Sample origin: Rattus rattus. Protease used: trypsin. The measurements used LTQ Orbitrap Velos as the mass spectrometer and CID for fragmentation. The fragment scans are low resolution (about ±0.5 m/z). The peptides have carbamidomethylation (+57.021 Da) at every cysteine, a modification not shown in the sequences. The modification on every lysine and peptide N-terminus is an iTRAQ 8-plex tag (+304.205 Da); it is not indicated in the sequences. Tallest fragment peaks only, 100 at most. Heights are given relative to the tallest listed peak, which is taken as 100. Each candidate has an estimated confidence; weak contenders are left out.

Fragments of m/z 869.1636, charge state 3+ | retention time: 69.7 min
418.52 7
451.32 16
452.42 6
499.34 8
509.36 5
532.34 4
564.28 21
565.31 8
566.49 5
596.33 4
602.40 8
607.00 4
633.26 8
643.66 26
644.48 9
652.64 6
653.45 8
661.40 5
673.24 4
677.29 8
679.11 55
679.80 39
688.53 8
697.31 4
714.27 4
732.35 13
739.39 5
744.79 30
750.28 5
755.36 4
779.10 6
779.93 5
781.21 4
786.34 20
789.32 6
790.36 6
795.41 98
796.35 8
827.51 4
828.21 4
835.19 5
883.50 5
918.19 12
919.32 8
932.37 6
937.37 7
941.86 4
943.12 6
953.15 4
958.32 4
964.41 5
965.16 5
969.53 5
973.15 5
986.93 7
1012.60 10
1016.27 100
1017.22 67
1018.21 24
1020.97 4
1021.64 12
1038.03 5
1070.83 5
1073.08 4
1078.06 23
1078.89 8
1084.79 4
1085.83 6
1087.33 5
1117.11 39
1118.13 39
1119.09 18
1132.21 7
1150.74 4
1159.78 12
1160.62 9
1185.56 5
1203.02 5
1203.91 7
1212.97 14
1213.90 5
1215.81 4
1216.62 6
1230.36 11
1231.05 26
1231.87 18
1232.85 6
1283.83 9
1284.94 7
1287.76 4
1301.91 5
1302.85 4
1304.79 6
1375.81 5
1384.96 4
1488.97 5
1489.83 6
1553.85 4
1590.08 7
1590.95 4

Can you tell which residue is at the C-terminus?
Arginine (R)

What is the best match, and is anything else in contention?
LNSLGEVDATALTPELLLYIR
Confidence in the match: high

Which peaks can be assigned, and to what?
1016.27,y8
795.41,b13^2+ or y14^2+
1017.22,y8 isotope
679.11,b11-H2O^2+
744.79,b12^2+
643.66,b10-H2O^2+
1078.06,b18^2+
564.28,y4
451.32,y3
732.35,b4
918.19,b6
1021.64,b17^2+
1159.78,b19^2+
1012.60,b17-H2O^2+
602.40,b9^2+ or b3-NH3
565.31,y4 isotope
677.29,y5
789.32,b5
452.42,y3 isotope
1185.56,b9-H2O
532.34,b2

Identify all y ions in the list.
y3, y4, y5 and y8.

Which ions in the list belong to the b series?
b2, b4, b5, b6, b12, b17, b18 and b19.

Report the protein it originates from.
Sec1 family domain containing 2 (Scfd2, Q5U2R9, Rattus norvegicus), residues 197 to 217; the same sequence is also encoded elsewhere (other genes: 1).

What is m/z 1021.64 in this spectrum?
m/z: 1021.64 | Ion: b17^2+ | Description: the first 17 residues (LNSLGEVDATALTPELL), charge 2+